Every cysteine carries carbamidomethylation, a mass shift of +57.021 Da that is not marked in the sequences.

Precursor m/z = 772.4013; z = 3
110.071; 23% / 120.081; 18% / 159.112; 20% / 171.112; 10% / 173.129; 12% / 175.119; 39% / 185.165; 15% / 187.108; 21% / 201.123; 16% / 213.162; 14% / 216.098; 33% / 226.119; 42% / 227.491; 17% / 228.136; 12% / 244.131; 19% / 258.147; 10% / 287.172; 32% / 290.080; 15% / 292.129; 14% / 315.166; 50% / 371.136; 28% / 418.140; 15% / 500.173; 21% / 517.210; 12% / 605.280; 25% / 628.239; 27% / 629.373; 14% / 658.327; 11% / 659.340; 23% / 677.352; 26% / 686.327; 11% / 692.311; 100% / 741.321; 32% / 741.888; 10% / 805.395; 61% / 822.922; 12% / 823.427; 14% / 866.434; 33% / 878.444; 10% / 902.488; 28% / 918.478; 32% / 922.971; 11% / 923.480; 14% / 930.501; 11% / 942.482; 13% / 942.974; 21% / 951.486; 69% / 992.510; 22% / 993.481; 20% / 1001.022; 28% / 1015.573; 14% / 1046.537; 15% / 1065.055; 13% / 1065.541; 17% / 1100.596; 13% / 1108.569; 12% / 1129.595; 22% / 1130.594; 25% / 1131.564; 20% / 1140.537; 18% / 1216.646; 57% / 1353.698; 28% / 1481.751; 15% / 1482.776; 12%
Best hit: VSGAVGLSYGAHSNLCINQIVR (near certain, 99%)
Formula: C99H163N31O31S
Monoisotopic mass: 2314.1852 Da
Error: -1.4 ppm
Bond coverage: 15 of 21
Precursor neutral mass: 2314.182 Da
Ion assignments:
175.119,y1
629.373,y5
902.488,y7
1015.573,y8
1216.646,y10
1353.698,y11
677.352,y11^2
1481.751,y13
822.922,y14^2
866.434,y15^2
922.971,y16^2
951.486,y17^2
1001.022,y18^2
1065.055,y20^2
1108.569,y21^2
187.108,b2
244.131,b3
315.166,b4
942.482,y17-18^2
942.974,y17-17^2
992.510,y18-17^2
226.119,b3-18
159.112,a2
287.172,a4
171.112,int AV
173.129,int LS-28
185.165,int IV-28
201.123,int LS
213.162,int IV
216.098,int SGA
228.136,int NL
258.147,int GLS
292.129,int YGA
110.071,Imm-H
823.427,y14^2 M+1
923.480,y16^2 M+1

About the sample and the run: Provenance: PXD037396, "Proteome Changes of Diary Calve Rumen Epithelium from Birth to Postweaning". Organism: Bos taurus. The study follows how the rumen epithelium of dairy calves changes in protein make-up from birth to after weaning. Male Holstein calves were sampled at day 0, 30, 60 and 90 of age, five per age. Their rumen epithelium was profiled by label-free shotgun proteomics. Experimental condition: strain: Holstein; material: rumen epithelium. Digestion: trypsin. Tandem mass spectra were obtained on Q Exactive HF by means of HCD fragmentation.